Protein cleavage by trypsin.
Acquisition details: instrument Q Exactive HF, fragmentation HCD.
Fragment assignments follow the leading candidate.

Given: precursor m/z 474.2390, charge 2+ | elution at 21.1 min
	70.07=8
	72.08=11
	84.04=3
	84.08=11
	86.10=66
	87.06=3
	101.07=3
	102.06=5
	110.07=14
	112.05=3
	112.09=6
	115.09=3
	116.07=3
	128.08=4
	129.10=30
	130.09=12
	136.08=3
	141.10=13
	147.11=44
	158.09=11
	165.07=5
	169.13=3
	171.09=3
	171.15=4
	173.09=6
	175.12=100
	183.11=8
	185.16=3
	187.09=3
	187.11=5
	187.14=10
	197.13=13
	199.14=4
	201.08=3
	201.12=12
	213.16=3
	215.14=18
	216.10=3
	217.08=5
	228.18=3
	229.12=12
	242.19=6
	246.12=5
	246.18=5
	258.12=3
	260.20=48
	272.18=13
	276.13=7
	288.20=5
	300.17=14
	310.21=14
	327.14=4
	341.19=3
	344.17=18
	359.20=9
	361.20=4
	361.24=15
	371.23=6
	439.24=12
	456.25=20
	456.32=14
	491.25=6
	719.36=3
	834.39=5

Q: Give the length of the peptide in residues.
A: 8 amino acid residues.

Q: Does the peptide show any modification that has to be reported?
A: Nope.

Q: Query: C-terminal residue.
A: Lysine, i.e. K.

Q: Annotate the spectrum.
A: 147.11 = y1 +K, 491.25 = y4 +TNE, 719.36 = y6 +EV, 834.39 = y7 +D, 229.12 = b2 +LD, 129.10 = y1-H2O, 130.09 = y1-NH3, 201.12 = a2, 72.08 = imm V, 84.04 = imm E-H2O, 84.08 = imm K-NH3, 86.10 = imm L/I, 87.06 = imm N, 102.06 = imm E

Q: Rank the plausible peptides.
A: LDEVTNEK
Certainty: probable, 95%